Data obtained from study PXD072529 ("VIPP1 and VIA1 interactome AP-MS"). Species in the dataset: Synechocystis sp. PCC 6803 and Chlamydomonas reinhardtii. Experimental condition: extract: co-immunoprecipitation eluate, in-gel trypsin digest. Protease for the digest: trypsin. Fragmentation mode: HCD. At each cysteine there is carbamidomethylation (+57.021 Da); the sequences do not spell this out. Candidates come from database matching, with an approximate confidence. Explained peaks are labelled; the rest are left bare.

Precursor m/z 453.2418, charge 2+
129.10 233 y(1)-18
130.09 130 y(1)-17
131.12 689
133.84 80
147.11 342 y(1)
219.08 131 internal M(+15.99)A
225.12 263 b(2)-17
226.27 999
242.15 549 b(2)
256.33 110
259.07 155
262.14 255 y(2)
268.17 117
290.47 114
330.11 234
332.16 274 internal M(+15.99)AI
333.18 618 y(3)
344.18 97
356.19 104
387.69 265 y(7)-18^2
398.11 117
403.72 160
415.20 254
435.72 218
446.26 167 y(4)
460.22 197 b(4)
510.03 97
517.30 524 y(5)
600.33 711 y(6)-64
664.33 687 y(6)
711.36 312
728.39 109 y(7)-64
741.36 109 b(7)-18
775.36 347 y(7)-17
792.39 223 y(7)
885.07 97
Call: LQM(+15.99)AIADK - high, 99%
Molecular formula: C38H68N10O13S
Calculated monoisotopic mass: 904.4688 Da
Precursor error: +0.3 ppm
Matched intensity: 61%
Backbone bonds with an ion: 7 of 7
Measured neutral mass: 904.469 Da
Residues whose order the peaks leave open: none